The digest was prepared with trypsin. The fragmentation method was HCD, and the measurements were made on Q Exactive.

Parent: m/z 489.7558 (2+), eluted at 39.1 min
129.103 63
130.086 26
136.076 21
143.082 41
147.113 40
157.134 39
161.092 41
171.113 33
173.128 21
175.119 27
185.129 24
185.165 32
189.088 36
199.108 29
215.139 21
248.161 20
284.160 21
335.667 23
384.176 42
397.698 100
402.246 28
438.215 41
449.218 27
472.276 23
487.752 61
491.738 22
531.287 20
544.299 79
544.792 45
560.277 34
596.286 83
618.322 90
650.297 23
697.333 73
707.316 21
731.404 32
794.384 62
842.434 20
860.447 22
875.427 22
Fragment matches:
147.113: y1 +K
449.218: y4 +AAC[Carbamidomethyl]
596.286: y5 +F
697.333: y6 +T
794.384: y7 +P
397.698: y7^2
185.129: b2 +LA
129.103: y1-H2O
130.086: y1-NH3
157.134: a2
Peptide candidates:
- LAPTFAAC[Carbamidomethyl]K	secure
Modified residues: carbamidomethylation on C8
Error: -3.5 ppm
Intensity explained: 35%
Order not fixed by the main ion series: L1-A2, A6-C8